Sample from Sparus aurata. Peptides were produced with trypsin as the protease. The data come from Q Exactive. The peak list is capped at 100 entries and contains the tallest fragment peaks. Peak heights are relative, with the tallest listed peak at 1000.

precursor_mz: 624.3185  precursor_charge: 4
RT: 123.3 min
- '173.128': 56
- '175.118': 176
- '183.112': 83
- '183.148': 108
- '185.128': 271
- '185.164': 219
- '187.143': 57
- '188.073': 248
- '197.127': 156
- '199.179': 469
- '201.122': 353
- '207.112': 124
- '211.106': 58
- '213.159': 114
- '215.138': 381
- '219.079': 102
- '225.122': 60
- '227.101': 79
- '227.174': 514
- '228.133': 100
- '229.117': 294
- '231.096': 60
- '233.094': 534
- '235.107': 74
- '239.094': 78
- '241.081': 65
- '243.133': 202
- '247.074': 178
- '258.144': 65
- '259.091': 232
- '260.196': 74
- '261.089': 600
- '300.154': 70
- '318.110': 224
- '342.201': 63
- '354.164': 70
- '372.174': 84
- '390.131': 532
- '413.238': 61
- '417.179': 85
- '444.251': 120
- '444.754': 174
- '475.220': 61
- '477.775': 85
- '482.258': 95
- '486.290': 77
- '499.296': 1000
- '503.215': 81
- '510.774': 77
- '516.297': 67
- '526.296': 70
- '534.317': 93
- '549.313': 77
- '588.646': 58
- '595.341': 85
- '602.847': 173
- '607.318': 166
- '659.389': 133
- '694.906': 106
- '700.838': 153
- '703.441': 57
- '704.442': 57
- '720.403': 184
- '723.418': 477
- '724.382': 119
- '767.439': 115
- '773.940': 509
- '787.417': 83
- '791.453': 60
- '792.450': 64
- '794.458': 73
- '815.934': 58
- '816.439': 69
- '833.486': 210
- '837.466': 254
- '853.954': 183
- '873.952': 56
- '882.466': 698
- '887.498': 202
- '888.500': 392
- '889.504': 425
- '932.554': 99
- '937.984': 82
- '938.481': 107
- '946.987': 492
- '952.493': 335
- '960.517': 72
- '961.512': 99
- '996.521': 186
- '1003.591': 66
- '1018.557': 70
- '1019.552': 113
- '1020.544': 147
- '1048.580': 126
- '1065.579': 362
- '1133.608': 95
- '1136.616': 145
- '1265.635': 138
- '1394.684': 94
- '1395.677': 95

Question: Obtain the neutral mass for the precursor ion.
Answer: Multiplying (m/z − 1.00728) by 4 gives a neutral mass of 2493.245 Da.

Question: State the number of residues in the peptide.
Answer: It contains 22 residues.

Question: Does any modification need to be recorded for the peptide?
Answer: Yes, record carbamidomethylation on C8.

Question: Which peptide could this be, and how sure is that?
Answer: MEEIVEGC(+57.02)TGALHILARDPINR (0.99)

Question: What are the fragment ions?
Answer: 499.296 y4, 882.466 y16^2+, 261.089 b2, 233.094 a2, 390.131 b3, 773.940 y14^2+, 946.987 y17^2+, 723.418 y13^2+, 996.521 y18^2+, 853.954 y15^2+, 175.118 y1, 602.847 y10^2+, 659.389 y11^2+, 938.481 y17-17^2+, 694.906 y12^2+, 534.317 y9^2+, 477.775 y8^2+, 372.174 internal EEI, 937.984 y17-18^2+, 503.215 b4, 354.164 internal EEI-18, 516.297 y14^3+, 342.201 internal EIV, 475.220 a4, 588.646 y16^3+, 873.952 y16-17^2+

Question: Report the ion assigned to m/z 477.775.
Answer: The peak at m/z 477.775 is assigned to y8^2+, which represents the last 8 residues (LARDPINR), charge 2+.

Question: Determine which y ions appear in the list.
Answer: y1, y4, y8, y9, y10, y11, y12, y13, y14, y15, y16, y17 and y18.

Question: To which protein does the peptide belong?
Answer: Junction plakoglobin (JUP, A0A671VSV9), residues 564 to 585.